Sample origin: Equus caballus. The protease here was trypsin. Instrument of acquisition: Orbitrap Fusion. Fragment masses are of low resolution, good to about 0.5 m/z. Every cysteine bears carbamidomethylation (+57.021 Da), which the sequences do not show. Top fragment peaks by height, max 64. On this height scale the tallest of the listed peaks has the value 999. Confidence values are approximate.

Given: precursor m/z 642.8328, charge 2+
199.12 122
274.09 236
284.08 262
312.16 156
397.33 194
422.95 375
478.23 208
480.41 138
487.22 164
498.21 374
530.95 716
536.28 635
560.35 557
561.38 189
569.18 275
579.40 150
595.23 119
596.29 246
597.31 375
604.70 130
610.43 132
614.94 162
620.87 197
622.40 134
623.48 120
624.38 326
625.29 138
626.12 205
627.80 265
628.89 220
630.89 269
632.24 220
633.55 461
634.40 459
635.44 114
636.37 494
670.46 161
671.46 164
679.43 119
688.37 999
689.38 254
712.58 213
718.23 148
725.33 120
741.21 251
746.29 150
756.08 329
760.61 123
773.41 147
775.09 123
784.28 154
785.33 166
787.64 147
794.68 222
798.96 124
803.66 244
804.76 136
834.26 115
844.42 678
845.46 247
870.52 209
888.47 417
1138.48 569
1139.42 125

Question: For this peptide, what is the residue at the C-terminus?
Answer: Lysine (K).

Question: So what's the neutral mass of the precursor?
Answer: M = (m/z − 1.00728) × 2 = 1283.651 Da.

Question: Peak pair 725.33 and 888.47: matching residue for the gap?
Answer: A gap of 163.14 fits tyrosine (Y), residue mass 163.06.

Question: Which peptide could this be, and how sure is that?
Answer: (-17.03)-QISEGVQYIHK
Estimated confidence: 0.99

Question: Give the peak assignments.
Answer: y5 (688.37) | y9²⁺ (530.95) | y7 (844.42) | b10 (1138.48) | y4 (560.35) | p-H2O²⁺ (633.55) | b8 (888.47) | b6 (597.31) | y7²⁺ (422.95) | b5 (498.21) | y2 or a3 (284.08) | y5 13C (689.38) | y7 13C (845.46) | y3 (397.33) | y4 13C (561.38) | y8²⁺ (487.22) | b3 (312.16) | b10 13C (1139.42) | b7 (725.33)

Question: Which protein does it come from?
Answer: Myosin light chain kinase, smooth muscle (MYLK, A0A3Q2H2B2), residues 1718 to 1728.

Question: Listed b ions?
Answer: b3, b5, b6, b7, b8 and b10.

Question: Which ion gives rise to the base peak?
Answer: The signal at m/z 688.37 corresponds to y5, namely the last 5 residues (QYIHK), charge 1+.

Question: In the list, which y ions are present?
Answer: y3, y4, y5, y7, y8 and y9.